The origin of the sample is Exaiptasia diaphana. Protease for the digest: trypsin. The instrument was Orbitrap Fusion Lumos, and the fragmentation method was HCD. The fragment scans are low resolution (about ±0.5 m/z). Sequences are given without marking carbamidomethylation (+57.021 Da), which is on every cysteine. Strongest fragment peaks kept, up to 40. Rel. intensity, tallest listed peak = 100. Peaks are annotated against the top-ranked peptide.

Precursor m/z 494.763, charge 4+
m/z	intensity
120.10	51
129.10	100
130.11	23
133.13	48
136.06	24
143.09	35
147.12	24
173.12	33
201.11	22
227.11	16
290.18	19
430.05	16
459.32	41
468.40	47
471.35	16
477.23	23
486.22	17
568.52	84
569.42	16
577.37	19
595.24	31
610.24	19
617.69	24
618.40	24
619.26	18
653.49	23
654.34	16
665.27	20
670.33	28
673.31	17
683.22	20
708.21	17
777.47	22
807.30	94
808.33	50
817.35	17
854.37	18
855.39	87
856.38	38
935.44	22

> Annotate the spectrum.
y1-H2O	129.10
y7	807.30
y10^2	568.52
imm. F	120.10
y7 M+1	808.33
y8^2	468.40
y5	595.24
y1	147.12
y11^2	617.69
y4-NH3	477.23
y12^2	653.49
y14^2	777.47
a2	201.11
y8	935.44

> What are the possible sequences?
#1 NNGHTFAVTVKPDTFSIK | 0.99

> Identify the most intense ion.
m/z 129.10 = y1-H2O; the last residue (K), charge 1+ after loss of water.